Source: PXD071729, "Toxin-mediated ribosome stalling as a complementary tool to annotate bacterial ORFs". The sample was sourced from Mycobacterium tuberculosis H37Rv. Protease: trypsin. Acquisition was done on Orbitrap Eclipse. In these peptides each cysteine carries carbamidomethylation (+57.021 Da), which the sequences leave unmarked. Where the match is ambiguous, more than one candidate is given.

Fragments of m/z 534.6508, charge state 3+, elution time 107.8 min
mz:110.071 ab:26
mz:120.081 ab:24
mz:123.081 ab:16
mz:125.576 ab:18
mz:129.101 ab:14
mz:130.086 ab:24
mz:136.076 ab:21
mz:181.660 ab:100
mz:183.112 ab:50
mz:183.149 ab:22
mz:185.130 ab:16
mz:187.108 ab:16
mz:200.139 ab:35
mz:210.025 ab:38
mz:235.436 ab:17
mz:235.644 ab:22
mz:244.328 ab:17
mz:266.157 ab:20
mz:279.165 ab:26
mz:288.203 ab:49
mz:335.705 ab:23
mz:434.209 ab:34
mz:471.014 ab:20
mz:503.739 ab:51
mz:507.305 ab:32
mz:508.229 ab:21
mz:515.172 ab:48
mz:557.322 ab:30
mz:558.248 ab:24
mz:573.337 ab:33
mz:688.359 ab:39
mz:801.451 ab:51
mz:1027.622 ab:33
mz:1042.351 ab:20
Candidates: {"QVPLHILLDGLDLR": "probable, 90%"}
Formula: C73H124N20O20; Monoisotopic mass: 1600.9301 Da; Mass error: +0.3 ppm; Share of listed intensity explained: 33%; Cleavages seen: 5 of 13; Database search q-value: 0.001; Source protein: DegV domain-containing protein Rv2417c (Rv2417c, P9WP05); Position in protein: 25-38; Protein's organism: Mycobacterium tuberculosis; Observed mass: 1600.931 Da; Stretches of unproven order: Q1-H5, G10-D12, L13-R14
Explained peaks:
mz:110.071 ab:26 (Imm-H)
mz:120.081 ab:24 (none)
mz:123.081 ab:16 (none)
mz:125.576 ab:18 (none)
mz:129.101 ab:14 (none)
mz:130.086 ab:24 (none)
mz:136.076 ab:21 (none)
mz:181.660 ab:100 (none)
mz:183.112 ab:50 (none)
mz:183.149 ab:22 (none)
mz:185.130 ab:16 (none)
mz:187.108 ab:16 (none)
mz:200.139 ab:35 (a2)
mz:210.025 ab:38 (none)
mz:235.436 ab:17 (none)
mz:235.644 ab:22 (none)
mz:244.328 ab:17 (none)
mz:266.157 ab:20 (none)
mz:279.165 ab:26 (b5-H2O^2)
mz:288.203 ab:49 (y2)
mz:335.705 ab:23 (b6-H2O^2)
mz:434.209 ab:34 (none)
mz:471.014 ab:20 (none)
mz:503.739 ab:51 (none)
mz:507.305 ab:32 (none)
mz:508.229 ab:21 (none)
mz:515.172 ab:48 (none)
mz:557.322 ab:30 (b5-H2O)
mz:558.248 ab:24 (none)
mz:573.337 ab:33 (y5)
mz:688.359 ab:39 (y6)
mz:801.451 ab:51 (y7)
mz:1027.622 ab:33 (y9)
mz:1042.351 ab:20 (none)